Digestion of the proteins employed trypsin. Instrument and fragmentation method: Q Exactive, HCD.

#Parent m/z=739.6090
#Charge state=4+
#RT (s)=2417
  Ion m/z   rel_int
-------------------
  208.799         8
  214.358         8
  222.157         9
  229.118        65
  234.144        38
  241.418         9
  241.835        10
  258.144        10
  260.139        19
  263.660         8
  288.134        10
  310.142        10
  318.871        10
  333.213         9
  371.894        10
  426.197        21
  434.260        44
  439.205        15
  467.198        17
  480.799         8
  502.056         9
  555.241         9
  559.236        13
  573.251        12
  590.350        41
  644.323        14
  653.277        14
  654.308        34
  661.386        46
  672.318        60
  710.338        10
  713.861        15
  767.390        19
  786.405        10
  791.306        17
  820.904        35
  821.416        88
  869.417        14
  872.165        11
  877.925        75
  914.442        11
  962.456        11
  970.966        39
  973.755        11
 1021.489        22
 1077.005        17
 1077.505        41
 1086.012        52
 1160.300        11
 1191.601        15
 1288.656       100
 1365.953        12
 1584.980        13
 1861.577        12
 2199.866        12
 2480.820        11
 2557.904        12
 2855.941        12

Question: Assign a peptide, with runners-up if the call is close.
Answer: VESEGGLIETWNSQHPELQC(+57.02)AGVTVSK
Confidence in the match: 99%

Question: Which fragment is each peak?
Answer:
229.118  b2
234.144  y2
258.144  internal GVT
260.139  internal TW-CO
288.134  internal TW
333.213  y3
434.260  y4
467.198  internal NSQH
559.236  b6
590.350  y6
644.323  a7
654.308  b7-H2O
661.386  y7
672.318  b7
767.390  b8-H2O
820.904  y15 2+
821.416  y8
869.417  y16-NH3 2+
877.925  y16 2+
914.442  b9
962.456  y17-NH3 2+
970.966  y17 2+
1021.489  y18 2+
1077.005  y19-H2O 2+
1077.505  y19-NH3 2+
1086.012  y19 2+
1191.601  y11
1288.656  y12

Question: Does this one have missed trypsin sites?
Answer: No, none.

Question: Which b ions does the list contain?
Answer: b2, b6, b7 and b9.